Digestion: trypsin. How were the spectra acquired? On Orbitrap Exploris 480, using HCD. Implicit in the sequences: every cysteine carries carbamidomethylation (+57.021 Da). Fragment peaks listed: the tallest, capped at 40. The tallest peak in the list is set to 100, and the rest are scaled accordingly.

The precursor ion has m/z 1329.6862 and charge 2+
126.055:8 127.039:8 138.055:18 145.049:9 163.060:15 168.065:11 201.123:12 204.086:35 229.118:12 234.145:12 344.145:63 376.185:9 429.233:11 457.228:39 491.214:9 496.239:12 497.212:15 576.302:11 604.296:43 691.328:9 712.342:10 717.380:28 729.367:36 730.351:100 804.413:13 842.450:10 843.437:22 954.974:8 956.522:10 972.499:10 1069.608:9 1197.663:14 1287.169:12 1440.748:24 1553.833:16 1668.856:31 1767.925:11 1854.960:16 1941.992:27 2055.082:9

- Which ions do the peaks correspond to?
  234.145,y2
496.239,y4
730.351,y6
843.437,y7
956.522,y8
1069.608,y9
1197.663,y11
1440.748,y13
1553.833,y14
1668.856,y15
1767.925,y16
1854.960,y17
1941.992,y18
2055.082,y19
229.118,b2
344.145,b3
457.228,b4
604.296,b5
717.380,b6
804.413,b7
712.342,y6-H2O
972.499,b9-H2O
201.123,a2
429.233,a4
576.302,a5
376.185,internal-DIF
497.212,internal-PHFN[+0.9840]

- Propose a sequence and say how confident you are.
  DLDIFLSSVDINEGALLLPHFN[+0.9840]SK, 0.95

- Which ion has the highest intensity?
  For m/z 730.351, the assignment is y6: the last 6 residues (PHFNSK), charge 1+.

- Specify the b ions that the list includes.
  b2, b3, b4, b5, b6 and b7.

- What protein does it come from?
  Beta-conglycinin beta subunit 1 (CG-4, P25974, Glycine max), residues 269 to 292; the same sequence is also encoded elsewhere (other genes: 5).

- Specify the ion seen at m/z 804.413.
  It is b7 at m/z 804.413: the first 7 residues (DLDIFLS), charge 1+.